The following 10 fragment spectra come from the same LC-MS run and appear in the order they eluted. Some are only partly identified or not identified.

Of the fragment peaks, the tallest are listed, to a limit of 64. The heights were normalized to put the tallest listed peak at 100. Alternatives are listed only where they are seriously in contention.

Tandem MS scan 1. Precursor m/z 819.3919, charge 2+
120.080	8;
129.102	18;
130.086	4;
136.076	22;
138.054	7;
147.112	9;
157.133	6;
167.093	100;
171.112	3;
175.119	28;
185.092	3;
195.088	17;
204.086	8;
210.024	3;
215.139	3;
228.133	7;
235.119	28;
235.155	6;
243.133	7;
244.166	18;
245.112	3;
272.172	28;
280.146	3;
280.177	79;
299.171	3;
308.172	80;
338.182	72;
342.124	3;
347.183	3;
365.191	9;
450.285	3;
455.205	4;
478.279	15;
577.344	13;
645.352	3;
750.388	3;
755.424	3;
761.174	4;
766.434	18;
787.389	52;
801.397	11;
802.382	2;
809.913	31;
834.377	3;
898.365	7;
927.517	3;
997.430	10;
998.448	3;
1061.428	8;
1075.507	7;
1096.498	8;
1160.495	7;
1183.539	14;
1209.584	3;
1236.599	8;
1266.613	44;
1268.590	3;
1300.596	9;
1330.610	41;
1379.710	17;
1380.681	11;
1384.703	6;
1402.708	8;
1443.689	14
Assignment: H(cam)IGLVYSGM(ox)GPDYR
Estimated probability: 80%
Could also be: (cam)-HIGLVYSGM(ox)GPDYR (5%)
Measured neutral mass: 1636.769 Da
Fragment assignments, taking the likeliest candidate:
175.119,y1+
338.182,y2+
898.365,y8+
1061.428,y9+
1160.495,y10+
1330.610,y12+
1443.689,y13+
308.172,b2+
365.191,b3+
478.279,b4+
577.344,b5+
1300.596,b12+
834.377,y8-CH4SO+
997.430,y9-CH4SO+
1096.498,y10-CH4SO+
1209.584,y11-CH4SO+
1266.613,y12-CH4SO+
347.183,b3-H2O+
1236.599,b12-CH4SO+
167.093,a1+
280.177,a2+
450.285,a4+
787.389,p-CH4SO++
171.112,internal IG
136.076,immonium Y

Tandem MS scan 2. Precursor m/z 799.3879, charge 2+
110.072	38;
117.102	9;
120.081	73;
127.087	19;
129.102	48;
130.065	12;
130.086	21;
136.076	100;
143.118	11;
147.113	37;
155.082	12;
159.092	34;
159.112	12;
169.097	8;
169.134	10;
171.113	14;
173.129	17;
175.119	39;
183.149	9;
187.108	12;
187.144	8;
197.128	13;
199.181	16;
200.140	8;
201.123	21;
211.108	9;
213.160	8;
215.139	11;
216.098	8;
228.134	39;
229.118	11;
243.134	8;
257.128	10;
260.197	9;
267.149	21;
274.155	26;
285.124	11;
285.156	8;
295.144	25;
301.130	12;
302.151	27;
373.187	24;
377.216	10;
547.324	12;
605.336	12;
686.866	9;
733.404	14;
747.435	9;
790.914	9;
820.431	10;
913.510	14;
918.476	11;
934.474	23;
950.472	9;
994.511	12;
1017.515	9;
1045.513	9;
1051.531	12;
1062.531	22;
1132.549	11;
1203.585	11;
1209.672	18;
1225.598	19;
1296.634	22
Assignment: (+26)-QFAYQNSWGLTTR
Estimated probability: 90%
Modifications: an acetaldehyde adduct on the N-terminus
Calculated monoisotopic mass: 1596.7685 Da
Error: -4.5 ppm
Bond coverage: 10 of 12
Measured neutral mass: 1596.761 Da
Fragment assignments:
175.119,y1+
377.216,y3+
547.324,y5+
733.404,y6+
820.431,y7+
934.474,y8+
1062.531,y9+
1225.598,y10+
1296.634,y11+
155.082,b1+
302.151,b2+
373.187,b3+
1045.513,y9-NH3+
285.124,b2-NH3+
127.087,a1+
274.155,a2+
143.118,internal GL-CO
171.113,internal GL
187.144,internal LT-CO
197.128,internal LT-H2O
215.139,internal LT
120.081,immonium F
136.076,immonium Y
159.092,immonium W

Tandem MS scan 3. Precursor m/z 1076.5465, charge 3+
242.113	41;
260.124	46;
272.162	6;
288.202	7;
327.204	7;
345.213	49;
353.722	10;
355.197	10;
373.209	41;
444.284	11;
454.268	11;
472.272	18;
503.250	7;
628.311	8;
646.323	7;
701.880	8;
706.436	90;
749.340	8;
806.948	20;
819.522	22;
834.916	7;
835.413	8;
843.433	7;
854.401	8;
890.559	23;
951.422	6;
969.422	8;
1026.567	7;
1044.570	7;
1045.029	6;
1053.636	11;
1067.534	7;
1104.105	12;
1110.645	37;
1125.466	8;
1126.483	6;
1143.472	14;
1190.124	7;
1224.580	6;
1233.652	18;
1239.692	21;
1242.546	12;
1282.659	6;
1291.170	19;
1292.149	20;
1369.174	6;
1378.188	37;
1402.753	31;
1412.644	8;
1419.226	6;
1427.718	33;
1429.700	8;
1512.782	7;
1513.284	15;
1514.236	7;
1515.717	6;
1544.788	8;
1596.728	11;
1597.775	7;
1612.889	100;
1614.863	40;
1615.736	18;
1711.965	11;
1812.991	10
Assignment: TTGIVM(diox)DSGDGVTHIVPIYEGYALPHAILR
Estimated probability: 30%
Measured neutral mass: 3226.618 Da
Fragment assignments:
288.202,y2+
706.436,y6+
353.722,y6++
819.522,y7+
890.559,y8+
1110.645,y10+
1239.692,y11+
1402.753,y12+
701.880,y12++
1612.889,y14+
806.948,y14++
1711.965,y15+
1513.284,y28++
260.124,b3+
373.209,b4+
472.272,b5+
345.213,y6-NH3++
1419.226,y26-H2O++
242.113,b3-H2O+
355.197,b4-H2O+
454.268,b5-H2O+
444.284,a5+
272.162,internal TGI
503.250,internal PIYE

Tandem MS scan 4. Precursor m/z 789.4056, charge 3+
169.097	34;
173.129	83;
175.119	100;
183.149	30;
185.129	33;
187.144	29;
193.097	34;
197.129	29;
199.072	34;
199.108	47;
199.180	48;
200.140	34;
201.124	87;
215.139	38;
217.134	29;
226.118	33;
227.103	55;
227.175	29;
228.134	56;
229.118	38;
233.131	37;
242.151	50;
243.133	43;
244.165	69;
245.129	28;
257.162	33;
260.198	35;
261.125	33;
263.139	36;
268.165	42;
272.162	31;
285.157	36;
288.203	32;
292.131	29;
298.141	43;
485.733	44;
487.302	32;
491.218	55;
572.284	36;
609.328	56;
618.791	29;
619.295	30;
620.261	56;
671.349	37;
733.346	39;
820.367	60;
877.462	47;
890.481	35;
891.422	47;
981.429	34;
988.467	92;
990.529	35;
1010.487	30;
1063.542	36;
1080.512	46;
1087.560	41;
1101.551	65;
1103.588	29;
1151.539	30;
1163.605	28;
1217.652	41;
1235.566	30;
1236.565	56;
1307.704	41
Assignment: RSDNVVTSELLAVM(ox)DGDWTLK isolated at M+1
Estimated probability: 85%
Modifications: oxidation on M14
Calculated monoisotopic mass: 2364.1631 Da
Bond coverage: 8 of 20
Measured neutral mass: 2365.195 Da (M+1 peak)
Fragment assignments:
260.198,y2+
981.429,y8+
491.218,y8++
1080.512,y9+
1151.539,y10+
572.284,b5+
671.349,b6+
988.467,b9+
1101.551,b10+
485.733,b9-H2O++

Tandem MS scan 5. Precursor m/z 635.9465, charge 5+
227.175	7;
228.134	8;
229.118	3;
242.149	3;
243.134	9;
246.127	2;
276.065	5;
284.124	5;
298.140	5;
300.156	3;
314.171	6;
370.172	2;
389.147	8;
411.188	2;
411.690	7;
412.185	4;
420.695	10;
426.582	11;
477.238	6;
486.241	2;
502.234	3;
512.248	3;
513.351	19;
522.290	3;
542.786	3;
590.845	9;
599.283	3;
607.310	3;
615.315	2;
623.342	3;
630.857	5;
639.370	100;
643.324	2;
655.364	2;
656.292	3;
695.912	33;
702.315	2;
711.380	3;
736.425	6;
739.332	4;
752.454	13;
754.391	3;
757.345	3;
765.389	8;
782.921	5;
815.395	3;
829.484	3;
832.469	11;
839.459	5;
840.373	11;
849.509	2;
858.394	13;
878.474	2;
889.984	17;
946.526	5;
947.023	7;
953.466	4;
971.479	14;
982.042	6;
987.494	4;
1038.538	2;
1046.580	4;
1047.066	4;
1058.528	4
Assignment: (+26)-KDGNASGTTLLEALDC(cam)ILPPTRPTDKPLR
Estimated probability: 75%
Measured neutral mass: 3174.696 Da
Fragment assignments:
513.351,y4+
590.845,y10++
639.370,y11++
426.582,y11+++
695.912,y12++
752.454,y13++
832.469,y14++
889.984,y15++
946.526,y16++
982.042,y17++
512.248,b5+
599.283,b6+
757.345,b8+
858.394,b9+
971.479,b10+
486.241,b10++
542.786,b11++
607.310,b12++
630.857,y11-NH3++
739.332,b8-H2O+
370.172,b8-H2O++
420.695,b9-H2O++
953.466,b10-H2O+
477.238,b10-H2O++
242.149,a2+
227.175,internal LL
229.118,internal LD
243.134,internal LE
276.065,internal DC(cam)
300.156,internal ALD
314.171,internal LEA
389.147,internal LDC(cam)
502.234,internal LDC(cam)I
947.023,y16++ isotope

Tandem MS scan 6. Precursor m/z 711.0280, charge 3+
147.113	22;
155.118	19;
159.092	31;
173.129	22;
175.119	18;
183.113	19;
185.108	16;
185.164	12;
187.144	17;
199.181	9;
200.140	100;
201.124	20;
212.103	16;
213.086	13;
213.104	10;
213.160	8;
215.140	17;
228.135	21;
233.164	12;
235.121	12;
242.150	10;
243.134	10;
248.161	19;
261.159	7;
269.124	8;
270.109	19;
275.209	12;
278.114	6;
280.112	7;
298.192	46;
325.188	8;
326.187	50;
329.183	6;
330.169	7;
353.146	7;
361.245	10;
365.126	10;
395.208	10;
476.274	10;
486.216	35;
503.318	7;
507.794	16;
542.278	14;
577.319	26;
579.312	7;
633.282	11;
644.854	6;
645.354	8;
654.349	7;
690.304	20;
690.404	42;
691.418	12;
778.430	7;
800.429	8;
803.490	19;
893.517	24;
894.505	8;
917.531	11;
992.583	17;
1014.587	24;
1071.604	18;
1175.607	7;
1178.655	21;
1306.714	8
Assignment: (+26)-IWC(cam)FGPDGTGPNILTDITK
Estimated probability: 90%
Modifications: an acetaldehyde adduct on the N-terminus and carbamidomethylation on C3
Calculated monoisotopic mass: 2130.0456 Da
Error: +7.8 ppm
Bond coverage: 14 of 18
Measured neutral mass: 2130.062 Da
Fragment assignments:
147.113,y1+
248.161,y2+
361.245,y3+
476.274,y4+
577.319,y5+
690.404,y6+
803.490,y7+
917.531,y8+
1014.587,y9+
507.794,y9++
1071.604,y10+
326.187,b2+
486.216,b3+
633.282,b4+
690.304,b5+
298.192,a2+
269.124,internal GPN
270.109,internal GPD
325.188,internal PNI
330.169,internal LTD
365.126,internal C(cam)FG
654.349,internal PNILTD
159.092,immonium W

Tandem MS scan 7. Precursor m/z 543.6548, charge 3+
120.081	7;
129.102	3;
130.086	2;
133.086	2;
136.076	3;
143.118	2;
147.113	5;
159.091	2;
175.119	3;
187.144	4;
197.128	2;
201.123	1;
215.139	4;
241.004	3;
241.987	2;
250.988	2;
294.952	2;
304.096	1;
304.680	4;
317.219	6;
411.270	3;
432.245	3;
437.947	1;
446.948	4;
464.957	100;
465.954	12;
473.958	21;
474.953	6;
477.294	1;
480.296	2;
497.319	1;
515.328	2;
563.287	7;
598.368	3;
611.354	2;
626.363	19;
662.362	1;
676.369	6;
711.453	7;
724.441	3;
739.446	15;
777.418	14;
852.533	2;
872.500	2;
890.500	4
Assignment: (ac)-RIVSQLLTLMDGLK
Estimated probability: 80%
Measured neutral mass: 1627.943 Da
Fragment assignments:
147.113,y1+
317.219,y3+
432.245,y4+
563.287,y5+
676.369,y6+
777.418,y7+
890.500,y8+
411.270,b3+
626.363,b5+
739.446,b6+
852.533,b7+
477.294,b8++
129.102,y1-H2O+
130.086,y1-NH3+
480.296,b4-H2O+
304.680,b5-H2O++
598.368,a5+
711.453,a6+
304.096,internal MDG

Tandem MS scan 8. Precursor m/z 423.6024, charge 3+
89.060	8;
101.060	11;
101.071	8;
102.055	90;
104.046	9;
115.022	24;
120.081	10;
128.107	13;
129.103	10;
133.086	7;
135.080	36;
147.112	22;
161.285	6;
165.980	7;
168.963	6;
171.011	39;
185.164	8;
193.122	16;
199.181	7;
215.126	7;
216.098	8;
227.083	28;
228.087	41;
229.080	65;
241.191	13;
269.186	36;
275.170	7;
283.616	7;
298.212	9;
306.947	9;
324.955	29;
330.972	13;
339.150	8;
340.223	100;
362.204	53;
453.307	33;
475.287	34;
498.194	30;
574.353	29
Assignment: (ac)-LIALLEVLSQK
Estimated probability: 85%
Modifications: acetylation on the N-terminus
Calculated monoisotopic mass: 1267.7751 Da
Error: +8.1 ppm
Bond coverage: 8 of 10
Measured neutral mass: 1267.785 Da
Fragment assignments:
147.112,y1+
275.170,y2+
362.204,y3+
475.287,y4+
574.353,y5+
269.186,b2+
340.223,b3+
453.307,b4+
129.103,y1-H2O+
128.107,a1+
241.191,a2+
298.212,internal IAL
101.071,immonium Q
102.055,immonium E

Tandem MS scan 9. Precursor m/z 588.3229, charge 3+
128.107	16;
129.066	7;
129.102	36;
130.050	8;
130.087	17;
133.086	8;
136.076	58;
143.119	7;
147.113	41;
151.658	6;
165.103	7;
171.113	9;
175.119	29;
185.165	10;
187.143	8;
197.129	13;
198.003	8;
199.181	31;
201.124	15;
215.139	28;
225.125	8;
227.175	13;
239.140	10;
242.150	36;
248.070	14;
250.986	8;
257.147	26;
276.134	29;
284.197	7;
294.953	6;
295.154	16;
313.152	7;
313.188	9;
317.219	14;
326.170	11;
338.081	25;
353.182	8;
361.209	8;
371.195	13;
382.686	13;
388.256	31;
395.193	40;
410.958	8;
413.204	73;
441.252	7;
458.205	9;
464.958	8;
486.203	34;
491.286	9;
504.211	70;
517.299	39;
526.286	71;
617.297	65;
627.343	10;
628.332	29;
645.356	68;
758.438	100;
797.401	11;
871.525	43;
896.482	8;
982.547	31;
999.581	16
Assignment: (ac)-ITSC(cam)IFQLLQEAGIK
Estimated probability: 85%
Modifications: acetylation on the N-terminus and carbamidomethylation on C4
Calculated monoisotopic mass: 1761.9335 Da
Error: +7.6 ppm
Bond coverage: 11 of 14
Measured neutral mass: 1761.947 Da
Fragment assignments:
147.113,y1+
317.219,y3+
388.256,y4+
517.299,y5+
645.356,y6+
758.438,y7+
871.525,y8+
999.581,y9+
257.147,b2+
504.211,b4+
617.297,b5+
129.102,y1-H2O+
130.087,y1-NH3+
627.343,y6-H2O+
628.332,y6-NH3+
491.286,y9-H2O++
239.140,b2-H2O+
326.170,b3-H2O+
486.203,b4-H2O+
128.107,a1+
129.066,internal AG
143.119,internal GI-CO
171.113,internal GI
199.181,internal LL-CO
227.175,internal LL
242.150,internal QL
248.070,internal SC(cam)
276.134,internal FQ
353.182,internal LQE-H2O
371.195,internal LQE

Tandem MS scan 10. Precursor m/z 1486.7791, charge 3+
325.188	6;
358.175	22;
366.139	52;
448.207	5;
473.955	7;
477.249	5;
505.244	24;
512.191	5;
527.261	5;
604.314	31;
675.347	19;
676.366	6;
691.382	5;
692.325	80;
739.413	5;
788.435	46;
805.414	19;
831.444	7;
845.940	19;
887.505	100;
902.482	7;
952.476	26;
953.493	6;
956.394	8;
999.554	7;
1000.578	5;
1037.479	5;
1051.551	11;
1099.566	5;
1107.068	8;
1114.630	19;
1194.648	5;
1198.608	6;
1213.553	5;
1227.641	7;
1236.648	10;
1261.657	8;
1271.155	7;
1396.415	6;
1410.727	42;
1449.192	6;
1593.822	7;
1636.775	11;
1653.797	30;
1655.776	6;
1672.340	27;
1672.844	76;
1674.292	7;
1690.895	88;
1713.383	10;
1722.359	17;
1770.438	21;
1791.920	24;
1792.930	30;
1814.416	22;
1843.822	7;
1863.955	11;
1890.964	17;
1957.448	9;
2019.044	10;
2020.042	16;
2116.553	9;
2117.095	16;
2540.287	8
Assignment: NIPPYFVALVPQEEELDDQKIQ(deam)VTPPGFQLVFLPFADDK
Estimated probability: 60%
Could also be: NIPPYFVALVPQ(deam)EEELDDQKIQVTPPGFQLVFLPFADDK (20%); NIPPYFVALVPQEEELDDQ(deam)KIQVTPPGFQLVFLPFADDK (5%)
Measured neutral mass: 4457.315 Da
Fragment assignments, taking the likeliest candidate:
448.207,y4+
692.325,y6+
805.414,y7+
952.476,y8+
1051.551,y9+
1593.822,y14+
1690.895,y15+
845.940,y15++
1791.920,y16+
1890.964,y17+
2020.042,y18+
1672.844,y29++
1722.359,y30++
1814.416,y32++
1863.955,y33++
2019.044,y35++
325.188,b3+
831.444,b7+
902.482,b8+
1114.630,b10+
1713.383,y30-H2O++
1194.648,b11-NH3+
358.175,internal PPY
505.244,internal PPYF
527.261,internal PPGFQ
604.314,internal PPYFV
675.347,internal PPYFVA
691.382,internal PYFVAL
1792.930,y16+ isotope

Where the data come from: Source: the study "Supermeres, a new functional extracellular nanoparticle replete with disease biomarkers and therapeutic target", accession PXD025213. The sample originates from Homo sapiens. Digestion protease: trypsin. Spectra were recorded on Q Exactive Plus using HCD fragmentation.